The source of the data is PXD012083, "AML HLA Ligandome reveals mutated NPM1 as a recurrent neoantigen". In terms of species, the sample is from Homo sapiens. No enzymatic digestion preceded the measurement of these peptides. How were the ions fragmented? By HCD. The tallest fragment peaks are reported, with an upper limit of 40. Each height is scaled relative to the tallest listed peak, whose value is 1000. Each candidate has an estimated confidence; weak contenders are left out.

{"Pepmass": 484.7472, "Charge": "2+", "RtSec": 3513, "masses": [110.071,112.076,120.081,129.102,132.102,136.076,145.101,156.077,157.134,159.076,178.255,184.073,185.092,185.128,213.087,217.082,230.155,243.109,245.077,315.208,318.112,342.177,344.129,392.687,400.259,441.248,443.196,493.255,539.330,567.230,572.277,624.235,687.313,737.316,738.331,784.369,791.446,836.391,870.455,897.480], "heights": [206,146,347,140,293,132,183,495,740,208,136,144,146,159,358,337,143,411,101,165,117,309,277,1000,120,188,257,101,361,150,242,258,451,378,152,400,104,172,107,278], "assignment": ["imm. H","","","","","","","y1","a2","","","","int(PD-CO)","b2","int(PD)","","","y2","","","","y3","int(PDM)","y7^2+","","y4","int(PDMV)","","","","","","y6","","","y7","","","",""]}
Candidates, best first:
1. ALPDMVVSH (prob. 0.99)
Modified residues: none | Molecular formula: C42H69N11O13S | Mass error: +0.1 ppm | Share of listed intensity explained: 52% | Bonds covered: 6 of 8 | Organism: Homo sapiens | Order taken from the database: A1-L2, D4-M5